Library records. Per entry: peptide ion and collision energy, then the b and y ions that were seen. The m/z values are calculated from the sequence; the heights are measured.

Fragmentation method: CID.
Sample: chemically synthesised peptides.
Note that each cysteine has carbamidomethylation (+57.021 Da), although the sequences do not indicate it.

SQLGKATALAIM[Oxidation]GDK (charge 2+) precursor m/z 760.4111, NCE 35
216.10[7] b2
262.14[8] y2
319.16[11] y3
329.18[18] b3
343.70[7] b7²⁺
379.21[3] b8²⁺
382.20[18] y7²⁺
386.20[10] b4
466.20[47] y4
468.25[10] y9²⁺
471.27[11] b10²⁺
514.30[19] b5
579.28[37] y5
585.34[34] b6
596.32[38] y12²⁺
601.33[15] b12²⁺
650.32[48] y6
652.87[81] y13²⁺
686.38[45] b7
687.36[30] b14²⁺
763.40[4] y7
834.44[35] y8
870.50[35] b9
935.49[75] y9
941.54[34] b10
1006.52[100] y10
1054.63[40] b11
1134.62[17] y11
1191.64[46] y12
1201.66[5] b12
1258.68[5] b13
1304.72[25] y13
1373.71[31] b14

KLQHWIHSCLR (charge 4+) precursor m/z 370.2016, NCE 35
169.77[1] b4³⁺
175.12[8] y1
231.80[34] b5³⁺
242.19[8] b2
254.16[9] b4²⁺
268.14[43] y4²⁺
269.49[3] b6³⁺
288.20[23] y2
315.18[11] b7³⁺
324.50[18] y7³⁺
336.67[20] y5²⁺
344.19[9] b8³⁺
347.20[4] b5²⁺
370.19[1] y8³⁺
370.24[1] b3
393.21[26] y6²⁺
397.53[2] b9³⁺
412.87[8] y9³⁺
435.23[9] b10³⁺
448.23[12] y3
450.57[100] y10³⁺
472.27[18] b7²⁺
486.25[50] y7²⁺
507.30[5] b4
515.78[3] b8²⁺
535.27[19] y4
554.78[14] y8²⁺
618.81[1] y9²⁺
652.34[1] b10²⁺
672.32[5] y5
675.35[1] y10²⁺
693.38[1] b5
785.41[1] y6
806.47[1] b6

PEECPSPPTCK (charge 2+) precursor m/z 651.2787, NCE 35
227.10[17] b2
301.65[1] y5²⁺
307.14[4] y2
345.17[1] y6²⁺
356.15[18] b3
393.69[4] y7²⁺
408.19[2] y3
473.71[6] y8²⁺
505.24[7] y4
516.18[46] b4
538.23[2] y9²⁺
602.30[69] y5
613.23[4] b5
689.33[7] y6
700.26[27] b6
786.38[100] y7
797.31[3] b7
894.37[1] b8
946.41[34] y8
995.41[5] b9
1075.45[43] y9
1155.44[6] b10
1204.50[7] y10

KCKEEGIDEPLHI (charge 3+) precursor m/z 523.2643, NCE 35
209.12[2] b3²⁺
240.15[3] y4²⁺
269.16[35] y2
273.64[2] b4²⁺
289.13[8] b2
304.67[1] y5²⁺
338.16[9] b5²⁺
362.19[2] y6²⁺
366.67[6] b6²⁺
382.24[4] y3
417.23[7] b3
418.73[5] y7²⁺
423.21[29] b7²⁺
447.24[1] y8²⁺
480.73[89] b8²⁺
511.76[10] y9²⁺
545.25[21] b9²⁺
546.27[8] b4
576.28[3] y10²⁺
593.77[11] b10²⁺
608.34[29] y5
640.33[10] y11²⁺
650.32[85] b11²⁺
675.31[12] b5
718.85[39] b12²⁺
720.35[60] y12²⁺
723.37[100] y6
732.33[7] b6
836.45[5] y7
845.42[10] b7
893.47[12] y8
960.45[3] b8
1022.52[1] y9
1089.49[3] b9
1151.56[2] y10
1186.54[1] b10
1279.65[1] y11
1299.62[1] b11

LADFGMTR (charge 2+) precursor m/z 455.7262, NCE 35
175.12[3] y1
185.13[34] b2
276.17[5] y2
300.16[20] b3
306.15[1] y5²⁺
363.67[3] y6²⁺
399.18[3] y7²⁺
407.21[8] y3
447.22[33] b4
464.23[36] y4
504.25[5] b5
611.30[26] y5
635.29[4] b6
726.32[100] y6
736.33[2] b7
797.36[14] y7

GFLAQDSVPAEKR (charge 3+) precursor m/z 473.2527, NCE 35
152.11[1] y2²⁺
175.12[1] y1
205.10[21] b2
216.63[1] y3²⁺
252.15[1] y4²⁺
300.68[6] y5²⁺
303.21[1] y2
318.18[17] b3
350.21[1] y6²⁺
389.22[8] b4
393.73[3] y7²⁺
432.26[1] y3
451.24[9] y8²⁺
503.29[1] y4
515.27[29] y9²⁺
517.28[2] b5
550.79[71] y10²⁺
600.35[3] y5
607.33[100] y11²⁺
622.32[1] b12²⁺
632.30[1] b6
699.41[1] y6
719.34[1] b7
786.45[1] y7
818.40[1] b8
901.47[1] y8
915.46[1] b9
1115.54[1] b11

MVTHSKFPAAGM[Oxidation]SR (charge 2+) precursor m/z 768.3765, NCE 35
231.12[1] b2
262.15[1] y2
332.16[1] b3
353.17[2] y7²⁺
409.19[1] y3
416.21[1] b7²⁺
466.21[4] y4
469.22[12] b4
490.75[1] y9²⁺
500.26[1] b9²⁺
534.27[3] y10²⁺
537.24[5] y5
556.25[31] b5
564.29[1] b11²⁺
602.80[23] y11²⁺
608.28[4] y6
653.32[42] y12²⁺
681.32[2] b13²⁺
684.35[36] b6
702.86[7] y13²⁺
705.33[100] y7
831.42[28] b7
852.40[76] y8
928.47[2] b8
980.50[35] y9
999.51[4] b9
1067.53[40] y10
1070.55[5] b10
1127.57[1] b11
1204.59[4] y11
1274.60[1] b12
1305.64[2] y12
1361.63[1] b13
1404.71[1] y13

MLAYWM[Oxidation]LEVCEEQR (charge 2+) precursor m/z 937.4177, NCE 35
303.18[6] y2
316.17[9] b3
432.22[9] y3
475.21[1] y7²⁺
479.23[4] b4
561.26[20] y4
605.27[1] y9²⁺
665.31[12] b5
698.31[18] y10²⁺
721.29[100] y5
779.84[19] y11²⁺
812.35[25] b6
815.36[23] y12²⁺
820.36[62] y6
871.90[5] y13²⁺
925.43[24] b7
949.40[56] y7
1054.47[29] b8
1062.49[53] y8
1153.54[48] b9
1209.52[46] y9
1313.57[11] b10
1395.60[52] y10
1442.62[7] b11
1558.67[11] y11
1571.66[6] b12
1629.70[5] y12
1699.72[5] b13
1742.79[1] y13

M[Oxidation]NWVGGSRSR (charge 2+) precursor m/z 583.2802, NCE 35
175.12[11] y1
262.09[61] b2
262.15[61] y2
281.66[1] y5²⁺
310.17[7] y6²⁺
359.70[13] y7²⁺
418.25[9] y3
448.16[100] b3
452.71[68] b8²⁺
452.74[68] y8²⁺
496.22[4] b9²⁺
505.28[10] y4
509.76[31] y9²⁺
547.23[29] b4
562.31[44] y5
604.25[6] b5
619.33[77] y6
661.28[2] b6
718.40[36] y7
748.31[3] b7
904.41[25] b8
904.47[25] y8
991.44[24] b9
1018.52[4] y9